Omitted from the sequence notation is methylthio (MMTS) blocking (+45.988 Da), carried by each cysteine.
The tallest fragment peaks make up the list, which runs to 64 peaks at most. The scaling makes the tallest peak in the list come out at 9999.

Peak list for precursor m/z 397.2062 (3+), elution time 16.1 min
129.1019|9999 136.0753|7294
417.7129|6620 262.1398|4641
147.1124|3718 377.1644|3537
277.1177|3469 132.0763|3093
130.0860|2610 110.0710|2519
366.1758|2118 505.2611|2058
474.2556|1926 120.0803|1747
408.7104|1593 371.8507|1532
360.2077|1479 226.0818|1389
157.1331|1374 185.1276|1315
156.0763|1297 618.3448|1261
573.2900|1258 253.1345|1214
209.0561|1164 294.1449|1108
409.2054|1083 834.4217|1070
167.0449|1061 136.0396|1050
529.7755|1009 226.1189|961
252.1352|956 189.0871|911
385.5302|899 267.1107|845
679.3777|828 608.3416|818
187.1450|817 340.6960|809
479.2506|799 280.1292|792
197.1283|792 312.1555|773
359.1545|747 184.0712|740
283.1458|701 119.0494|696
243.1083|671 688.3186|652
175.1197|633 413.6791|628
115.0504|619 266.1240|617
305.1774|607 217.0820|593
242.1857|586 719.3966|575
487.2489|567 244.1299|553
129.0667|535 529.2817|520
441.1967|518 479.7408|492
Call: NQIDTIKN[Deamidated]DK - 0.99
Modifications: deamidation on N8; Monoisotopic mass: 1188.5986 Da; Backbone bonds with an ion: 8 of 9; Measured neutral mass: 1188.597 Da; Residues the ladder does not order: N1-Q2
Ion assignments:
- y1-H2O, 129.1019
- y1-NH3, 130.0860
- y1, 147.1124
- y3++, 189.0871
- b2-NH3, 226.0818
- b2, 243.1083
- y2-H2O, 244.1299
- y4++, 253.1345
- y2, 262.1398
- y3-H2O, 359.1545
- y3, 377.1644
- y7-H2O++, 408.7104
- y7++, 417.7129
- y8++, 474.2556
- y4-H2O, 487.2489
- y4, 505.2611
- y9-H2O++, 529.2817
- y9-NH3++, 529.7755
- y5, 618.3448
- y6, 719.3966
- y7, 834.4217

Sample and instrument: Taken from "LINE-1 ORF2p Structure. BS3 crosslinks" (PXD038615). Taxon: Homo sapiens. Conditions of this sample: material: purified full-length ORF2p protein; treatment: BS3 cross-linker. The peptides result from digestion with trypsin. Instrument: Orbitrap Exploris 480; fragmentation: HCD.